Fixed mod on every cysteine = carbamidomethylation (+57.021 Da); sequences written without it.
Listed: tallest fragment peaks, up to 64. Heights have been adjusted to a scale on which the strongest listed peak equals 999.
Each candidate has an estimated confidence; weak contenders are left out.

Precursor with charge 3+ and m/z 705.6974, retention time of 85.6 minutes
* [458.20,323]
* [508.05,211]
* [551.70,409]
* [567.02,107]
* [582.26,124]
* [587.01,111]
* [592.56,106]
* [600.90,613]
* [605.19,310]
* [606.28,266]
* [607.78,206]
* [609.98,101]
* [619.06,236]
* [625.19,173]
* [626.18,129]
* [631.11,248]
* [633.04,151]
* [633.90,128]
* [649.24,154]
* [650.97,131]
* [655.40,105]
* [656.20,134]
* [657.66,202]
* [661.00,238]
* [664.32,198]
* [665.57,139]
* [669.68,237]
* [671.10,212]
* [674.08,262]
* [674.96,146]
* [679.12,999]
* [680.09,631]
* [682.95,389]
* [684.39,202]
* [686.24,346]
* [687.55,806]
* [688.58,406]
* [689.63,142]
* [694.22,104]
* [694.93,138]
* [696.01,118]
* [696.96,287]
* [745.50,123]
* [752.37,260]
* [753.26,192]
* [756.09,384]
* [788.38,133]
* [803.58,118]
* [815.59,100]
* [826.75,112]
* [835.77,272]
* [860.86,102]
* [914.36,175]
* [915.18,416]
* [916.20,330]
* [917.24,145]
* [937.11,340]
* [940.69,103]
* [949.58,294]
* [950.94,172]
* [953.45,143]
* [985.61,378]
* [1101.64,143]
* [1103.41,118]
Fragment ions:
- 605.19: y(7)
- 752.37: y(8)
- 915.18: y(9)
- 458.20: y(9)++
- 607.78: y(12)++
- 664.32: y(13)++
- 937.11: y(18)++
- 788.38: b(7)
- 1101.64: b(10)
- 551.70: b(10)++
- 600.90: b(11)++
- 756.09: b(13)++
- 949.58: b(18)++
Top hit: LEPHVLVLAEVYM[Oxidation]GDGSAAK - 99%
Molecular formula: C94H151N23O30S
Intensity explained: 26%
Cleavages seen: 8 of 19
Neutral mass: 2114.070 Da
Order taken from the database: L1-E2, P3-V7, A9-E10, G14-A18, A19-K20

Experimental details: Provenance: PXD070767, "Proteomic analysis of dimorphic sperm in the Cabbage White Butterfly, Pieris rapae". The sample is from Pieris rapae rapae. Proteins were subjected to digestion with trypsin. Data were collected with CID fragmentation on Orbitrap Fusion Lumos. Expect fragment mass errors of up to 0.5 m/z.